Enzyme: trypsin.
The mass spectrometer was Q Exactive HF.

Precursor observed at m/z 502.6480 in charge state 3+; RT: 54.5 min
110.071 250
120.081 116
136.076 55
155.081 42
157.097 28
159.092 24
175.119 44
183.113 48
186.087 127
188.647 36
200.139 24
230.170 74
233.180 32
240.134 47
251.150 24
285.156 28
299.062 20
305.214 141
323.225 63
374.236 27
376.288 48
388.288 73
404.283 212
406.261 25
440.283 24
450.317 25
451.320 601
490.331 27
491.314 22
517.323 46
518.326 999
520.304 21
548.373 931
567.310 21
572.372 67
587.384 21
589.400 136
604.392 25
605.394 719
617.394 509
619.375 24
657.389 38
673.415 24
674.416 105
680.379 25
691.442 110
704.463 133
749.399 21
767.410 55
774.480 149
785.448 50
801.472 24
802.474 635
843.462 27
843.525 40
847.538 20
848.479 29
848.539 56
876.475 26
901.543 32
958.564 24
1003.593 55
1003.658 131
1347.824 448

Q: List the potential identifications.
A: [TMTpro]-VNVGQVGPK[TMTpro], near certain, 99%

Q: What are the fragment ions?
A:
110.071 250 ?
120.081 116 ?
136.076 55 ?
155.081 42 int. GP
157.097 28 int. VG
159.092 24 ?
175.119 44 ?
183.113 48 ?
186.087 127 int. GQ
188.647 36 ?
200.139 24 ?
230.170 74 ?
233.180 32 ?
240.134 47 ?
251.150 24 ?
285.156 28 int. VGQ
299.062 20 ?
305.214 141 intact tag
323.225 63 ?
374.236 27 ?
376.288 48 a1
388.288 73 ?
404.283 212 b1
406.261 25 ?
440.283 24 ?
450.317 25 ?
451.320 601 y1
490.331 27 a2
491.314 22 ?
517.323 46 ?
518.326 999 b2
520.304 21 ?
548.373 931 y2
567.310 21 ?
572.372 67 ?
587.384 21 y3-H2O
589.400 136 a3
604.392 25 ?
605.394 719 y3
617.394 509 b3
619.375 24 ?
657.389 38 b4-NH3
673.415 24 ?
674.416 105 b4
680.379 25 ?
691.442 110 ?
704.463 133 y4
749.399 21 ?
767.410 55 ?
774.480 149 a5
785.448 50 b5-NH3
801.472 24 ?
802.474 635 b5
843.462 27 ?
843.525 40 ?
847.538 20 ?
848.479 29 ?
848.539 56 ?
876.475 26 ?
901.543 32 b6
958.564 24 b7
1003.593 55 ?
1003.658 131 ?
1347.824 448 ?

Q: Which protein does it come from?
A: Thrombospondin type-1 domain-containing protein 7A (Thsd7a, F1MA97), residues 731 to 739.

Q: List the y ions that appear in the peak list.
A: y1, y2, y3 and y4.

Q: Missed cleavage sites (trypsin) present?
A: Missed sites: 0.